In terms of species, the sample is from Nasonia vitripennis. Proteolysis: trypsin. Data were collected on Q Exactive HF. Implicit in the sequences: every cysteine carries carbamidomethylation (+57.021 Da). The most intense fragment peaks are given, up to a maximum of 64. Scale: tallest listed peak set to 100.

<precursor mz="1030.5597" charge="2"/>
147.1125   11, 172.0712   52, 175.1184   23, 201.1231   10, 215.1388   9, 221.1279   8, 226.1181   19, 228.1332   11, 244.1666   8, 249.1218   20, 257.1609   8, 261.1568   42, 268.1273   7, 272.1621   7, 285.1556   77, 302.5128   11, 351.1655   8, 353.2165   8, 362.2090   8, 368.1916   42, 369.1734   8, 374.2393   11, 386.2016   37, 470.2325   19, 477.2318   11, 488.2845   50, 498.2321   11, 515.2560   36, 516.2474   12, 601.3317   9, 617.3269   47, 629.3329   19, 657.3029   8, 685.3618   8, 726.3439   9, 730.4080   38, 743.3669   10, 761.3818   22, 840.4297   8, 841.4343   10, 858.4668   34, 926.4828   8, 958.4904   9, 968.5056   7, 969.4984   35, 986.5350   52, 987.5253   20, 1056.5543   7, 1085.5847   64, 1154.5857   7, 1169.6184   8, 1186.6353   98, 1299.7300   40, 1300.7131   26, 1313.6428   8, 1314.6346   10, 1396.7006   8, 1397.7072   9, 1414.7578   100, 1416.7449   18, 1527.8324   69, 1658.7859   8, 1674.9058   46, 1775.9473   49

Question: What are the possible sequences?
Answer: NGLTFLDLTVQQLENLNK - 99%

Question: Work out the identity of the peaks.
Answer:
mz,ion
147.1125,y1
172.0712,b2
201.1231,internal TV
215.1388,internal LT
221.1279,internal TF-CO
228.1332,internal VQ
249.1218,internal TF
257.1609,a3
261.1568,y2
268.1273,b3-NH3
272.1621,internal GLT
285.1556,b3
362.2090,internal LTF
368.1916,b4-H2O
369.1734,b4-NH3
374.2393,y3
386.2016,b4
477.2318,internal TFLD
488.2845,y4
515.2560,b5-H2O
516.2474,b5-NH3
617.3269,y5
629.3329,b6-NH3
730.4080,y6
743.3669,b7-H2O
761.3818,b7
841.4343,y7-NH3
858.4668,y7
958.4904,b9-NH3
968.5056,y8-H2O
969.4984,y8-NH3
986.5350,y8
1085.5847,y9
1169.6184,y10-NH3
1186.6353,y10
1299.7300,y11
1397.7072,y12-NH3
1414.7578,y12
1527.8324,y13
1674.9058,y14
1775.9473,y15